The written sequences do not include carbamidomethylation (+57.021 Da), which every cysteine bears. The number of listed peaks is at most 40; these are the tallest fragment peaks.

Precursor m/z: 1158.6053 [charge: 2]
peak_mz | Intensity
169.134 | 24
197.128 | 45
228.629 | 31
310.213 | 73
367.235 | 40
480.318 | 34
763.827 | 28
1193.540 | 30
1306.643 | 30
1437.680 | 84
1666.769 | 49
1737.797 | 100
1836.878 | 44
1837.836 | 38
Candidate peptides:
* GIPVIVATQMLESMTSSPTPTR [90%]
Chemical formula: C99H170N26O33S2
Calculated mass: 2315.1865 Da
Mass error: +4.1 ppm
Bonds covered: 7 of 21
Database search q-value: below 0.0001
Source protein: Pyruvate kinase (CCNA_02130, A0A0H3C915)
Protein positions: 268-289
Organism: Caulobacter vibrioides
Observed mass: 2315.196 Da
Assigned peaks:
m/z 1193.540: y11
m/z 1306.643: y12
m/z 1437.680: y13
m/z 1666.769: y15
m/z 1737.797: y16
m/z 1836.878: y17
m/z 367.235: b4
m/z 480.318: b5
m/z 169.134: int. PV-CO
m/z 197.128: int. PV
m/z 310.213: int. IPV

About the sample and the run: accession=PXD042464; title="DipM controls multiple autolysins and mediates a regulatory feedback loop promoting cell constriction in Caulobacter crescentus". Species: Caulobacter vibrioides. The sample: strain: NA1000 derivative; material: cells; extract: anti-FLAG co-immunoprecipitation after formaldehyde crosslinking. Protein digestion was performed with trypsin. Which instrument and fragmentation? Q Exactive Plus and HCD.